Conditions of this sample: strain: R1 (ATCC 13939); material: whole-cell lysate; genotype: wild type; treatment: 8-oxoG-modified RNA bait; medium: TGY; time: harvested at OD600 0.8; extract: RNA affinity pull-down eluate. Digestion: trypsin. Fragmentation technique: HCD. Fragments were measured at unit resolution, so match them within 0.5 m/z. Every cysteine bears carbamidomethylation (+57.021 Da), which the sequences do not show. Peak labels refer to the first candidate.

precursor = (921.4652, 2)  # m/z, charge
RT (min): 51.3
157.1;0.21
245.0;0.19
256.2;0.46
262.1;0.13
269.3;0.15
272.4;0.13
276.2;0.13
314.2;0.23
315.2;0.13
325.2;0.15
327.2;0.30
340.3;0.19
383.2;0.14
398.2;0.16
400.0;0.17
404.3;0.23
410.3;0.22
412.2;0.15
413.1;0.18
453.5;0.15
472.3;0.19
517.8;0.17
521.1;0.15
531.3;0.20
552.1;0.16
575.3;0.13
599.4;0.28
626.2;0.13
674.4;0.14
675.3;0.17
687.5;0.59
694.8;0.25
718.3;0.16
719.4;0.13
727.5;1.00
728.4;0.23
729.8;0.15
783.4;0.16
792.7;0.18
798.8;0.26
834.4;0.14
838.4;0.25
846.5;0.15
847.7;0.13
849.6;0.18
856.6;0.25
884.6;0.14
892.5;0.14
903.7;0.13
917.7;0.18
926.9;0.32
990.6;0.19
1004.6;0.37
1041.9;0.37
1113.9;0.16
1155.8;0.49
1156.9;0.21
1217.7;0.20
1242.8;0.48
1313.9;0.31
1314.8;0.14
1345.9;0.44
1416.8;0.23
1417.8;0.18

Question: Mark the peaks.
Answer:
687.5	y6
1155.8	b13
256.2	b3
1345.9	y13
1004.6	y9
327.2	b4
1416.8	y14
404.3	y3
1156.9	b13 13C
1217.7	y11
1417.8	y14 13C
917.7	y8
276.2	y2

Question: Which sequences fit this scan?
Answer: AALAVAGANVSTEPGEQEK (high)